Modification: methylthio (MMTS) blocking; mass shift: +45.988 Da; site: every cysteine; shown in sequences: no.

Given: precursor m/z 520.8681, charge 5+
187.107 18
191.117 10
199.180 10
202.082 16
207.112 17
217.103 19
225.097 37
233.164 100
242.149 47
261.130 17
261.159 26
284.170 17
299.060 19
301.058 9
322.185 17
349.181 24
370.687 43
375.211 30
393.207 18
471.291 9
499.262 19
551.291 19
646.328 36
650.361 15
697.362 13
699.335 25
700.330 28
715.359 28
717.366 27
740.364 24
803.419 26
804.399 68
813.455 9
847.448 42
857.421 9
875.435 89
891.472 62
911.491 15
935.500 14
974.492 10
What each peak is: [(233.164, "a2"), (261.159, "b2"), (284.170, "y2"), (499.262, "y4"), (646.328, "y5"), (717.366, "y6"), (804.399, "y7"), (857.421, "y8-H2O"), (875.435, "y8")]
Candidate peptides:
#1 LFSVNSIDHIKENEVASAFQSHK	0.90
Formula: C115H178N32O37
Mass error: +0.4 ppm
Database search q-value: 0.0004
Source protein: SAGA complex/transcription factor TFIID complex subunit TAF5 (TAF5, P38129)
Protein's organism: Saccharomyces cerevisiae
Residues the ladder does not order: L1-F2, S3-V15, Q20-S21, H22-K23

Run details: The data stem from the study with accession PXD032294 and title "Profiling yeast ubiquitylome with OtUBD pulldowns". Origin (species): Saccharomyces cerevisiae. Sample details: material: whole cell lysate, affinity pulldown eluate; medium: YPD; time: mid-exponential phase. The digest was prepared with trypsin. Measurements were performed with Q Exactive as the instrument.